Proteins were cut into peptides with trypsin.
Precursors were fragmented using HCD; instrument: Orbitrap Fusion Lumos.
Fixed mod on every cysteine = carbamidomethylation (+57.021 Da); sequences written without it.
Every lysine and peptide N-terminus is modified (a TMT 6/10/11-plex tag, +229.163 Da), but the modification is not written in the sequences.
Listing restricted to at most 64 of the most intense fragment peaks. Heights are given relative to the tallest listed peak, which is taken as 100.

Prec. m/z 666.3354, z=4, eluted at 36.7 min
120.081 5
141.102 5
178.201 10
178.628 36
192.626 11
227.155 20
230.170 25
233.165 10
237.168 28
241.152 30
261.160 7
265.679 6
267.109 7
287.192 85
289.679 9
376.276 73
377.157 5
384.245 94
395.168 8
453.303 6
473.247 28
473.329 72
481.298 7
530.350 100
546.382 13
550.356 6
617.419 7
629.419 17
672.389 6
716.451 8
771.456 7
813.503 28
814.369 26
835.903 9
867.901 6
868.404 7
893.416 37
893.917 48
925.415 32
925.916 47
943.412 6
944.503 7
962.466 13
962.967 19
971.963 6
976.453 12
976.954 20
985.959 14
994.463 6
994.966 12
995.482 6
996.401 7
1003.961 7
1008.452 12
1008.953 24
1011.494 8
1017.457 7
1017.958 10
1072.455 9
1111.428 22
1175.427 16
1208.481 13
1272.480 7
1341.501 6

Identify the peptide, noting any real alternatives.
1. GPPPPPGDENREM[Oxidation]DDPSVGPK	confident

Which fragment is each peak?
y3 = 530.35, b2 = 384.25, b1 = 287.19, y1 = 376.28, y2 = 473.33, b15++ isotope = 925.92, b15++ = 925.42, y6 = 813.50, y2++ = 237.17, cleaved tag = 230.17, b17-NH3++ = 1008.95, y16-CH4SO++ isotope = 962.97, y4 = 629.42, y16-NH3++ = 985.96, y16-CH4SO++ = 962.47, y16++ isotope = 994.97, b17-H2O++ = 1008.45, b17++ isotope = 1017.96, y5 = 716.45, b14++ isotope = 868.40, b8 = 944.50, b3 = 481.30, b17++ = 1017.46, y16++ = 994.46, a3 = 453.30, y3++ = 265.68, b14++ = 867.90

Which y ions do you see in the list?
y1, y2, y3, y4, y5, y6 and y16.

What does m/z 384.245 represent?
m/z 384.245, ion b2, the first 2 residues (GP), charge 1+.